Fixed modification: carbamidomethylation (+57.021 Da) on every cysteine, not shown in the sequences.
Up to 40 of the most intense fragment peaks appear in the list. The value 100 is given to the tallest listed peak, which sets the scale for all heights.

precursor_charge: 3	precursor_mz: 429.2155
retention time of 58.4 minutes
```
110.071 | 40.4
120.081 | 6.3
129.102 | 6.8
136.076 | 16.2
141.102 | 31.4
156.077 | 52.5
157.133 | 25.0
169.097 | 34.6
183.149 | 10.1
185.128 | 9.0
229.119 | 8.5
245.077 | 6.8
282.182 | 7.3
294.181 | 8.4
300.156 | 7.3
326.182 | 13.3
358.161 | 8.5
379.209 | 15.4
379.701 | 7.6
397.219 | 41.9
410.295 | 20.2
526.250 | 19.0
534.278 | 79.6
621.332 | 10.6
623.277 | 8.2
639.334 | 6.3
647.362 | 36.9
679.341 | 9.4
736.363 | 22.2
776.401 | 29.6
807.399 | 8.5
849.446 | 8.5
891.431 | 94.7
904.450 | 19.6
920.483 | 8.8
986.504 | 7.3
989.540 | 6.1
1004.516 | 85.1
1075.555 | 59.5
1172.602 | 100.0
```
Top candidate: no confident match
Measured neutral mass: 1284.625 Da

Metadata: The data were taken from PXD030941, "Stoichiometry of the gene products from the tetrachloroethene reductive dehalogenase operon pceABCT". Proteins were subjected to digestion with trypsin. Instrument used: Orbitrap Exploris 480.